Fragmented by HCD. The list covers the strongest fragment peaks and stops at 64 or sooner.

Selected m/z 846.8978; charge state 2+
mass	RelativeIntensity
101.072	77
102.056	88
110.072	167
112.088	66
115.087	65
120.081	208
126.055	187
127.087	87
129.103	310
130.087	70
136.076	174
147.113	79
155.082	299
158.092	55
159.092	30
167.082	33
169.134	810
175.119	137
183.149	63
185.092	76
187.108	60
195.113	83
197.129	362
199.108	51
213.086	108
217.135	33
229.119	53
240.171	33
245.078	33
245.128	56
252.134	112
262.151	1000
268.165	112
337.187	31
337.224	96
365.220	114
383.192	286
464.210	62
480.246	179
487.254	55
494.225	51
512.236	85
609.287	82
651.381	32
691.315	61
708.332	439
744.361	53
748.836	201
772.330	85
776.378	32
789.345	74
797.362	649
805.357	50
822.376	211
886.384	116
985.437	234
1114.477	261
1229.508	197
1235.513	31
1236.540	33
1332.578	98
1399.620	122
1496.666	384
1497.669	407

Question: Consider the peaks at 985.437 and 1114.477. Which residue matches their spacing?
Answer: The gap equals 129.040 and corresponds to glutamate (E), which has a residue mass of 129.043.

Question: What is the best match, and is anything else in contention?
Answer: VPPGLDEYNPFSDSR, probability 99%

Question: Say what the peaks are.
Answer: immonium E at 102.06; immonium R-NH3 at 112.09; immonium F at 120.08; int. PG-CO at 127.09; immonium Y at 136.08; int. PG at 155.08; y(1)-NH3 at 158.09; a(2) at 169.13; y(1) at 175.12; int. PP at 195.11; b(2) at 197.13; int. PF-CO at 217.14; int. LD at 229.12; int. DE at 245.08; int. PF at 245.13; int. PPG at 252.13; y(2) at 262.15; int. PGL at 268.17; int. PPGL at 365.22; int. PGLD at 383.19; y(4) at 464.21; int. PPGLD at 480.25; int. PGLDE at 512.24; int. PPGLDE at 609.29; y(6) at 708.33; y(13)++ at 748.84; y(14)++ at 797.36; y(7) at 822.38; y(8) at 985.44; y(9) at 1114.48; y(10) at 1229.51; y(12) at 1399.62; y(13) at 1496.67; y(13) iso1 at 1497.67

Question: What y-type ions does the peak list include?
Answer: y1, y2, y4, y6, y7, y8, y9, y10, y12, y13 and y14.

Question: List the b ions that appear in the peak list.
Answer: b2.

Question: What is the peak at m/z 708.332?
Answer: You are looking at y(6) at m/z 708.332, which corresponds to the last 6 residues (PFSDSR), charge 1+.

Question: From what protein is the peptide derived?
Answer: Secretory carrier-associated membrane protein 1 (SCAMP1, O15126), residues 30 to 44.